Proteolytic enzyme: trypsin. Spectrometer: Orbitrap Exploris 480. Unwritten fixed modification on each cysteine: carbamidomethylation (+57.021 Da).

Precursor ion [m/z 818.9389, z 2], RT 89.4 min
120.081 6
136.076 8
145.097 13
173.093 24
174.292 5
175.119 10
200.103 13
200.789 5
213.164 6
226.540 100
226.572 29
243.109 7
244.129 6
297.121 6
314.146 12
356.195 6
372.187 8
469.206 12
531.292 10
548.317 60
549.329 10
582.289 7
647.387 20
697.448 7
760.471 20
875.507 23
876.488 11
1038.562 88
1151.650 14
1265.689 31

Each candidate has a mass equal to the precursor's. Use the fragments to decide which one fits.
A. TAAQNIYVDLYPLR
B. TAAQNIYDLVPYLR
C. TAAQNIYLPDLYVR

Final answer: B, TAAQNIYDLVPYLR. Totals of matched b and y ions: 9 for A, 11 for B and 8 for C.

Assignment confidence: 99%
Fragment assignments: 175.119 is y1 | 548.317 is y4 | 647.387 is y5 | 760.471 is y6 | 875.507 is y7 | 1038.562 is y8 | 1151.650 is y9 | 1265.689 is y10 | 173.093 is b2 | 244.129 is b3 | 372.187 is b4 | 531.292 is y4-NH3 | 469.206 is b5-NH3 | 582.289 is b6-NH3 | 145.097 is a2 | 200.103 is internal AQ | 243.109 is internal QN | 314.146 is internal AQN | 356.195 is internal QNI | 136.076 is imm Y